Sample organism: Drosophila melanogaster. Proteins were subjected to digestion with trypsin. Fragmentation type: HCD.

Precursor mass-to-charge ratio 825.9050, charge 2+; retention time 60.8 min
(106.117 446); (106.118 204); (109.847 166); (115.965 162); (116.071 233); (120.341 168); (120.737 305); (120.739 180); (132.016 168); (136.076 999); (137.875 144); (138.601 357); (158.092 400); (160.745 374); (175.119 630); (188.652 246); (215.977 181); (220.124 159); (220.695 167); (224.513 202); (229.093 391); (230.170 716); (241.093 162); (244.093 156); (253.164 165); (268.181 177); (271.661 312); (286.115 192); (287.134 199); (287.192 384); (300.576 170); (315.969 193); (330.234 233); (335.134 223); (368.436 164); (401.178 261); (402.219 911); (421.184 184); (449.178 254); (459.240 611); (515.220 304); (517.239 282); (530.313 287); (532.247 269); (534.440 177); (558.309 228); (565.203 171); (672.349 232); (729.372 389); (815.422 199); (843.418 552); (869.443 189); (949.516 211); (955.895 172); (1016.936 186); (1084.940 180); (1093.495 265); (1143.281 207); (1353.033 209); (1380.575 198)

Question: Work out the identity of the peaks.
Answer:
175.119 y1 +R
532.247 y4 +NNE
1093.495 y10
287.192 b1 +[TMT6plex]-G
402.219 b2 +D
459.240 b3 +G
558.309 b4 +V
672.349 b6 +GG
729.372 b7 +G
843.418 b8 +N
158.092 y1-NH3
287.134 y2-NH3
401.178 y3-NH3
515.220 y4-NH3
530.313 a4
815.422 a8
229.093 GGN internal
286.115 GGGN internal
335.134 GNY internal
136.076 immonium Y
230.170 tag ion

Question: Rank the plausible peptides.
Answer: [TMT6plex]-GDGVGGGNYLNNER
Conf.: confident

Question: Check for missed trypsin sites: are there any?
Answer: No missed sites.

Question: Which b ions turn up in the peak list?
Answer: b1, b2, b3, b4, b6, b7 and b8.

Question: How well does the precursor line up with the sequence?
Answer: By calculation the m/z is 825.9053, which means an error of -0.4 ppm.